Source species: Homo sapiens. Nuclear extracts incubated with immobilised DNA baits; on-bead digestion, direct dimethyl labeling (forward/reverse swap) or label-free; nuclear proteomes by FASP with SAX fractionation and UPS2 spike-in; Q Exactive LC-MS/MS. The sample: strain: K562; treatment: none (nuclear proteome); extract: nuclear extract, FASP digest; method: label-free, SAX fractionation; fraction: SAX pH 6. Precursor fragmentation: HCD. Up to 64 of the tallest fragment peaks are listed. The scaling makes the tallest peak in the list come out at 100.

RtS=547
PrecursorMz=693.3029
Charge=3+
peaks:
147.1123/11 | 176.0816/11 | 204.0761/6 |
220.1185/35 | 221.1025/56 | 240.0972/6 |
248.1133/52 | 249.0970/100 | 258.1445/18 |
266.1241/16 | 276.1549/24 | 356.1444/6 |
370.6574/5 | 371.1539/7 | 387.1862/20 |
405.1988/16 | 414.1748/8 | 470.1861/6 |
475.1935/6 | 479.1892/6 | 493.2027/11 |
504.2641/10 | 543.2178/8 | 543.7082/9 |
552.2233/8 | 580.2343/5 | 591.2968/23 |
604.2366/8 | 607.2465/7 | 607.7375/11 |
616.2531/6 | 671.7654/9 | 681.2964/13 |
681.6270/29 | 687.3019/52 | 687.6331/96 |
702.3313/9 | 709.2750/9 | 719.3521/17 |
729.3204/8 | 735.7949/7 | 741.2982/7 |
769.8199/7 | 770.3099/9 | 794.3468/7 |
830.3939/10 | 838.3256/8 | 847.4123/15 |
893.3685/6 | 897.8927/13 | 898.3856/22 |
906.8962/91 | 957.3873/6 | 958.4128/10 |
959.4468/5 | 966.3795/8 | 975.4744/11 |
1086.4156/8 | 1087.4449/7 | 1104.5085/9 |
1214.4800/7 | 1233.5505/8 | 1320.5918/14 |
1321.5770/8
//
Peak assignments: 147.1123 is y1, 248.1133 is b2-H2O, 249.0970 is b2-NH3, 258.1445 is y2-H2O, 266.1241 is b2, 276.1549 is y2, 356.1444 is PEE internal, 370.6574 is b6-H2O^2+, 371.1539 is b6-NH3^2+, 387.1862 is y3-H2O, 405.1988 is y3, 414.1748 is b7-H2O^2+, 475.1935 is b4-NH3, 479.1892 is b8-NH3^2+, 493.2027 is HPEE internal, 504.2641 is y4, 543.2178 is b9-H2O^2+, 543.7082 is b9-NH3^2+, 552.2233 is b9^2+, 580.2343 is PEEHS internal, 591.2968 is y5, 604.2366 is b5-NH3, 607.2465 is b10-H2O^2+, 607.7375 is b10-NH3^2+, 616.2531 is b10^2+, 671.7654 is b11-NH3^2+, 687.3019 is parent-H2O^3+, 687.6331 is parent-NH3^3+, 702.3313 is y6-NH3, 709.2750 is PEEHSE internal, 719.3521 is y6, 729.3204 is y12^2+, 735.7949 is b12-NH3^2+, 741.2982 is b6-NH3, 830.3939 is y7-NH3, 847.4123 is y7, 893.3685 is b15-NH3^2+, 897.8927 is y15-H2O^2+, 898.3856 is y15-NH3^2+, 906.8962 is y15^2+, 975.4744 is y8, 1086.4156 is b9-NH3, 1104.5085 is y9, 1214.4800 is b10-NH3, 1233.5505 is y10, 1320.5918 is y11
ID: QHPEEHSEEQQQSVEEK
ID confidence: 90%
Not ruled out: none close
Formula: C84H128N26O36; Calculated monoisotopic mass: 2076.8985 Da; Precursor error: -5.6 ppm; Bond coverage: 13 of 16; Organism: Homo sapiens; Precursor neutral mass: 2076.887 Da